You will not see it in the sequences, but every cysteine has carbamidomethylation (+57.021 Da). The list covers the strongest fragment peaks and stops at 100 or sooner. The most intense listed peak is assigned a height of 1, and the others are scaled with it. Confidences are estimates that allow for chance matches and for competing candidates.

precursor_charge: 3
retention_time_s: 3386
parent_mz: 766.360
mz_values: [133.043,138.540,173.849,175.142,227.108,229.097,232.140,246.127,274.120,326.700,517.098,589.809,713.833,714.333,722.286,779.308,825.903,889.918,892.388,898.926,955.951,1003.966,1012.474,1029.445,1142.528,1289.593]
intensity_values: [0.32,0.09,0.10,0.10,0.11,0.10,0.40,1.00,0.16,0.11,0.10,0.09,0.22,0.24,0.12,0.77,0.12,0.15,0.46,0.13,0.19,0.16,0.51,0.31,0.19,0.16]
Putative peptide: CLNNQQLHFLHIGSCQDGR - 99%
Mods: only the fixed ones
Elemental formula: C95H149N33O30S2
Calculated mass: 2296.0590 Da
Share of listed intensity explained: 81%
Stretches of unproven order: C1-L2, N3-L7, S14-D17, G18-R19
Annotation: 133.043 is a1, 232.140 is y2, 246.127 is a2, 274.120 is b2, 713.833 is y12^2+, 714.333 is y12^2+ M+1, 722.286 is y6, 779.308 is y7, 889.918 is y15-NH3^2+, 892.388 is y8, 1003.966 is y17-NH3^2+, 1012.474 is y17^2+, 1029.445 is y9, 1142.528 is y10, 1289.593 is y11

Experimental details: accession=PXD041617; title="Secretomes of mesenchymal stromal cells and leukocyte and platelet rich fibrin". Taxon: Homo sapiens. Sample conditions: material: L-PRF conditioned medium; extract: conditioned medium, 3 kDa ultrafiltration. Cleavage enzyme: trypsin. Fragmentation by HCD; spectra measured on LTQ Orbitrap Elite.